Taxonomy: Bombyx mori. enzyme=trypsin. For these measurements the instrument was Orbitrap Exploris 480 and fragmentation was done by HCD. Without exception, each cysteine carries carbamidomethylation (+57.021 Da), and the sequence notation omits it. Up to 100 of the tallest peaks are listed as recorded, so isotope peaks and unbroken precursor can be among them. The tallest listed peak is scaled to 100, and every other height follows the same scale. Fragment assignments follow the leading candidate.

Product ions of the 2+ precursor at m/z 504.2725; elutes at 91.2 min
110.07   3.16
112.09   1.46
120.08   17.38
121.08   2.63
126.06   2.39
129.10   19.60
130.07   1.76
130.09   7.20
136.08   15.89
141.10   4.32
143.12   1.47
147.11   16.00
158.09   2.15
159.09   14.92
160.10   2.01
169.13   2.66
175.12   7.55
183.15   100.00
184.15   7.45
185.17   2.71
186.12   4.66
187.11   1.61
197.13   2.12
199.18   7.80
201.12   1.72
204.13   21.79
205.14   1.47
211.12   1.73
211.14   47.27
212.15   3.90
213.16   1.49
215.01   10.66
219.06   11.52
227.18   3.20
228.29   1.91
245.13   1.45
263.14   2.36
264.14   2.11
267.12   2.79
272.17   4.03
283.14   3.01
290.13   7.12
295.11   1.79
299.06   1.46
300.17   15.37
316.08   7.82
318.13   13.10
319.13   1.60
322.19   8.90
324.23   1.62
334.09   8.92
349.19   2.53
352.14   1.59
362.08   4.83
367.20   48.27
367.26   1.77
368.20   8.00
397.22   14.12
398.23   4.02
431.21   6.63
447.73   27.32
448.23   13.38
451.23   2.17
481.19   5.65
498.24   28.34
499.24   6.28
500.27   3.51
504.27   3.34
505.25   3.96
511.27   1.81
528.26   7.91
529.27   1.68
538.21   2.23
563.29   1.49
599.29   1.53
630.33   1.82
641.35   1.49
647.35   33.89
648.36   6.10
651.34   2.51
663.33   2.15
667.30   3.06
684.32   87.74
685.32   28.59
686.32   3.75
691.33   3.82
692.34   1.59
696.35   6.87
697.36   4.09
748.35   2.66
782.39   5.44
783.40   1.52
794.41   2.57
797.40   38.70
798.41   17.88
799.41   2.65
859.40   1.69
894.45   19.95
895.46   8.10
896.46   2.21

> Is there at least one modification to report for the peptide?
Nope.

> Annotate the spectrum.
y1	147.11
y2	204.13
y3	367.20
y4	498.24
y5	684.32
y6	797.40
y7	894.45
y7²⁺	447.73
b2	211.14
b3	324.23
b5	641.35
y1-H2O	129.10
y1-NH3	130.09
y2-H2O	186.12
y2-NH3	187.11
y3-H2O	349.19
y5-NH3	667.30
a2	183.15
prec²⁺	504.27
int(MY-CO)	267.12
int(IW-CO)	272.17
int(WM-CO)	290.13
int(MY)	295.11
int(IW)	300.17
int(WM)	318.13
int(PIW)	397.22
int(IWM)	431.21
int(WMY)	481.19
int(PIWM)	528.26
int(WMYG)	538.21
int(PIWMY)	691.33
int(PIWMYG)	748.35
Imm-Y	136.08
Imm-W	159.09
Imm-W M+1	160.10
a2 M+1	184.15
y2 M+1	205.14
b2 M+1	212.15
int(WM) M+1	319.13
y3 M+1	368.20
int(PIW) M+1	398.23
y7²⁺ M+1	448.23
y4 M+1	499.24
int(PIWM) M+1	529.27
y5 M+1	685.32
y5 M+2	686.32
int(PIWMY) M+1	692.34
y6 M+1	798.41
y6 M+2	799.41
y7 M+1	895.46
y7 M+2	896.46

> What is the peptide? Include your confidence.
{"LPIWMYGK": "99%"}

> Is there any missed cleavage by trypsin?
Missed sites: 0.

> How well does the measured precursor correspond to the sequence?
The m/z should be 504.2728 in theory, so the error is -0.6 ppm.